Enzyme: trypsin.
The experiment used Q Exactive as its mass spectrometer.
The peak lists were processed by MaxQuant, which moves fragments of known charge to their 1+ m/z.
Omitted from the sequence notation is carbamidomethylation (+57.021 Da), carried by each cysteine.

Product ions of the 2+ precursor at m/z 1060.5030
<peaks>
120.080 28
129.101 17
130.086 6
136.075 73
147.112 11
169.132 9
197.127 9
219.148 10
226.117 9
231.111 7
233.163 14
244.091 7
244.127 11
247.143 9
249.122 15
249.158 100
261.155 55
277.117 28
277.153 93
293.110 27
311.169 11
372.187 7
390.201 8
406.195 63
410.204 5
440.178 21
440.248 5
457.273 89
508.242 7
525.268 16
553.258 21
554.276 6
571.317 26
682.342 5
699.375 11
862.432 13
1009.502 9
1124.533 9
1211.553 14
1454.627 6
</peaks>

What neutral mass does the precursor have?
It comes to 2118.991 Da, via (m/z − 1.00728) × 2.

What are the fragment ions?
147.112 [y1], 261.155 [y2], 457.273 [y4], 571.317 [y5], 699.375 [y6], 862.432 [y7], 1009.502 [y8], 1124.533 [y9], 1211.553 [y10], 1454.627 [y12], 277.153 [b2], 406.195 [b3], 553.258 [b4], 129.101 [y1-H2O], 130.086 [y1-NH3], 244.127 [y2-NH3], 440.248 [y4-NH3], 682.342 [y6-NH3], 249.158 [a2], 525.268 [a4], 169.132 [PV-CO internal], 197.127 [PV internal], 244.091 [DQ internal], 249.122 [EF-CO internal], 277.117 [EF internal], 293.110 [YE internal], 311.169 [NPV internal], 372.187 [EFI-H2O internal], 390.201 [EFI internal], 440.178 [YEF internal], 120.080 [imm. F], 136.075 [imm. Y]

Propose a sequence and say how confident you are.
  LYEFIDQSDFYQNPVNK 0.99

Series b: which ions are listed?
b2, b3 and b4.